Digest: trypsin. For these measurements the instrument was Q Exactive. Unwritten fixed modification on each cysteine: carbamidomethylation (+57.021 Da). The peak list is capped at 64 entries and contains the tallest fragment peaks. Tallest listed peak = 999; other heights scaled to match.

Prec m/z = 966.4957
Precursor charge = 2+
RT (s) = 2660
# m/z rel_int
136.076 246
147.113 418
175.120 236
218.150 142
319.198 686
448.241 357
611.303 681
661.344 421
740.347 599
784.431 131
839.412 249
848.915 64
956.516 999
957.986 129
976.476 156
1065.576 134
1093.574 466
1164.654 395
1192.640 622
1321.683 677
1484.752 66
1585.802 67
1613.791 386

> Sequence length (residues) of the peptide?
17 residues in total.

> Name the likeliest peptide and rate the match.
#1 ERGITINTAHVEYETAK - near certain, 99%

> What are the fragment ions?
136.076: imm Y
147.113: y1+
218.150: y2+
319.198: y3+
448.241: y4+
611.303: y5+
661.344: b12++
740.347: y6+
784.431: b7+
839.412: y7+
848.915: b15-H2O++
956.516: b9+
957.986: p-NH3++
976.476: y8+
1065.576: a10+
1093.574: b10+
1164.654: a11+
1192.640: b11+
1321.683: b12+
1484.752: b13+
1585.802: a14+
1613.791: b14+

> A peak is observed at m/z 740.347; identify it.
The identity of the m/z 740.347 peak is y6+: the last 6 residues (EYETAK), charge 1+.